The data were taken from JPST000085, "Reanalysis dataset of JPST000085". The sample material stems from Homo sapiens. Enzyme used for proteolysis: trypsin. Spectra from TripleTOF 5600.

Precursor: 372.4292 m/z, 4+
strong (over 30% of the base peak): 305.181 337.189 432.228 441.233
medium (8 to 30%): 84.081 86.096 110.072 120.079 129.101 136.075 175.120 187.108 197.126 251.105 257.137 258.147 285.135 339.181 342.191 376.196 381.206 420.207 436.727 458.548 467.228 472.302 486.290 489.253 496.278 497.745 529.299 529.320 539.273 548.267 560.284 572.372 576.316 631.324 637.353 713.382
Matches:
* LDYTSGHHSISNR (90%)
Modified residues: none; Chemical formula: C62H95N21O22; Calculated monoisotopic mass: 1485.6961 Da; Intensity explained: 24%; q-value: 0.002; Protein: Arylsulfatase K (ARSK, Q6UWY0); Location: 129-141; Organism: Homo sapiens; Neutral mass: 1485.688 Da; Stretches of unproven order: S5-H7, S9-I10, S11-N12
Peak identities: 175.120 -> y1, 376.196 -> y3, 576.316 -> y5, 713.382 -> y6, 497.745 -> y9^2+, 548.267 -> y10^2+, 420.207 -> y11^3+, 458.548 -> y12^3+, 539.273 -> y10-H2O^2+, 86.096 -> immonium L/I, 110.072 -> immonium H, 136.075 -> immonium Y